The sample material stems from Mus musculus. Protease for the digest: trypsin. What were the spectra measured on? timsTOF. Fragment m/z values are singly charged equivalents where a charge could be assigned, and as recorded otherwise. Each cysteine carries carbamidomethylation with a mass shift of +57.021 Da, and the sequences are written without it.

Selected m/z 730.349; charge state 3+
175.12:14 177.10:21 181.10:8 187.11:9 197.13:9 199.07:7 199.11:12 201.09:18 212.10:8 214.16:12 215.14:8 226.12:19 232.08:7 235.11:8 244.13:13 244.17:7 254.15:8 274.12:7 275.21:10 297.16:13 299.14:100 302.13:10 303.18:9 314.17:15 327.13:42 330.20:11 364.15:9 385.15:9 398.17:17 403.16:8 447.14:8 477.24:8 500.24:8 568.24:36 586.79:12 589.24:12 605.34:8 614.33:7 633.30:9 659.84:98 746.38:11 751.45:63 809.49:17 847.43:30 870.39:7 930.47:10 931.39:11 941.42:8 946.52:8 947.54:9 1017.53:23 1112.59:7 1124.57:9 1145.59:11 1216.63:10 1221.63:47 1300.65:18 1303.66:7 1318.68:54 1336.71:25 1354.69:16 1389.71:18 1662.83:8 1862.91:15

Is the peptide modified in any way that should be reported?
None to report.

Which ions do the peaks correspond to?
201.09 internal AE, 232.08 internal CA, 235.11 internal YA, 274.12 internal LC, 275.21 y2, 299.14 a2, 314.17 internal AEL, 327.13 b2, 364.15 internal YAE, 385.15 internal ELC-H2O, 398.17 b3, 403.16 internal ELC, 568.24 internal PPGNSD, 605.34 internal PEHLK, 659.84 y12++, 751.45 y6, 1124.57 y10, 1221.63 y11, 1300.65 y12-H2O, 1318.68 y12, 1389.71 y13, 1662.83 y15, 1862.91 y17

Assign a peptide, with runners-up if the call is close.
{"YYAELCAPPGNSDPEHLKK": "99%"}

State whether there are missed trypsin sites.
1 skipped, after K18.

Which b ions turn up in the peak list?
b2 and b3.

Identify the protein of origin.
Phosphopentomutase (Pgm2, Q7TSV4), residues 576 to 594.

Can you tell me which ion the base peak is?
At m/z 299.14 the ion is a2, which denotes the first 2 residues (YY), charge 1+, minus CO.